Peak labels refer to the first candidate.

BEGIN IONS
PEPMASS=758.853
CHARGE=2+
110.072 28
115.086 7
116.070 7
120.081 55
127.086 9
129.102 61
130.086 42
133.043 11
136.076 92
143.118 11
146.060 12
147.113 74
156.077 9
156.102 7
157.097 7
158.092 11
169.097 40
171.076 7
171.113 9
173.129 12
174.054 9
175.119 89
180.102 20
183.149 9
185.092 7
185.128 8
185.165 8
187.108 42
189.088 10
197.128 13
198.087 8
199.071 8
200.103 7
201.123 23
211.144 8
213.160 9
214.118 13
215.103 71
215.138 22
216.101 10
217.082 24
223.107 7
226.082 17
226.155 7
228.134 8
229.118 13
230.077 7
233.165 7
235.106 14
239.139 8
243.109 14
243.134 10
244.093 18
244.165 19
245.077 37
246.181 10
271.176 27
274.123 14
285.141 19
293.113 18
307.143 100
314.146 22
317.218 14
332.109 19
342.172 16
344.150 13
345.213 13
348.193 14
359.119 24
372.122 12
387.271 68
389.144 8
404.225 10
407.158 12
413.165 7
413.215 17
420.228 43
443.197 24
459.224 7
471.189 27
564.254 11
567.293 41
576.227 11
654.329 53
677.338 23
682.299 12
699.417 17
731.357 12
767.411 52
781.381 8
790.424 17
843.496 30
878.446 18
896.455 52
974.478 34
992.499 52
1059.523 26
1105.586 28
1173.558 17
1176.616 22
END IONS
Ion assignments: {"y1": 147.113, "y2": 307.143, "y3": 420.228, "y4": 567.293, "y5": 654.329, "y6": 767.411, "y7": 896.455, "y8": 1059.523, "y9": 1173.558, "b2": 215.103, "b3": 344.150, "y1-H2O": 129.102, "y1-NH3": 130.086, "y7-H2O": 878.446, "a2": 187.108, "int(LSF)": 348.193, "int(DEN)": 359.119, "int(ENY-H2O)": 389.144, "int(ENY)": 407.158, "immonium F": 120.081, "immonium C(cam)": 133.043, "immonium Y": 136.076}
Rank 1: VDENYELSFLC[Carbamidomethyl]K, secure, 99%
PTMs: carbamidomethylation on C11; Cleavages seen: 10 of 11; Precursor neutral mass: 1515.691 Da

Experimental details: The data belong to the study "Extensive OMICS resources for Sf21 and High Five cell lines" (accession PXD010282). Organisms in this study: Spodoptera frugiperda and Trichoplusia ni. Conditions of this sample: strain: Sf21; material: cells; extract: tryptic peptides, high pH reversed-phase prefractionated; method: MaxQuant Andromeda peak list, HCD FTMS. The digest was prepared with trypsin. Charge deconvolution was applied to those fragments whose charge was readable.